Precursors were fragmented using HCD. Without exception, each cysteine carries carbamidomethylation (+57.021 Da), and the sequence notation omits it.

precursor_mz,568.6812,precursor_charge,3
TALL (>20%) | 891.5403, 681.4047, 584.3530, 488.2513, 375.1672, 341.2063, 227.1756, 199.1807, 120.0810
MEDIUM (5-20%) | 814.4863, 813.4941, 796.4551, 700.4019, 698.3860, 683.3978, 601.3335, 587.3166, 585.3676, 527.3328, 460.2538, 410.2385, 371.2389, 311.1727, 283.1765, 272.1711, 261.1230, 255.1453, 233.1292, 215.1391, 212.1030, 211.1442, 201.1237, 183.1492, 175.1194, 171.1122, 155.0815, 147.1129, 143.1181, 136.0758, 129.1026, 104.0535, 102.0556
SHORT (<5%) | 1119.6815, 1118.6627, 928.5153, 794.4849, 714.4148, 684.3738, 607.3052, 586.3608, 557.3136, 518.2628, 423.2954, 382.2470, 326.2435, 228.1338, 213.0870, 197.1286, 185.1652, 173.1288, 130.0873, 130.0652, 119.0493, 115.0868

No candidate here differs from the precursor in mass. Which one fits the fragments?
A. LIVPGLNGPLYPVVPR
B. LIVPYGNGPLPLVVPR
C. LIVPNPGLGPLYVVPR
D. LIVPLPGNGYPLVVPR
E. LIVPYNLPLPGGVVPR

E
Number of matched b and y ions: 6 for A, 8 for B, 7 for C, 6 for D and 16 for E.

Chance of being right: 0.99
Annotated peaks:
136.08: immonium Y
155.08: internal PG
175.12: y(1)
183.15: internal LP-CO
197.13: internal VP
199.18: a(2)
211.14: internal LP
212.10: internal PGG
227.18: b(2)
228.13: internal NL
233.13: internal PY-CO
255.15: y(2)-NH3
261.12: internal PY
272.17: y(2)
311.17: internal PGGV
326.24: b(3)
341.21: y(7)^2+
371.24: y(3)
375.17: internal PYN
410.24: internal PGGVV
423.30: b(4)
488.25: internal PYNL
527.33: y(5)
584.35: y(6)
586.36: b(5)
681.40: y(7)
698.39: internal PYNLPL
700.40: b(6)
794.48: y(8)
796.46: b(7)-NH3
813.49: b(7)
891.54: y(9)
1118.66: y(11)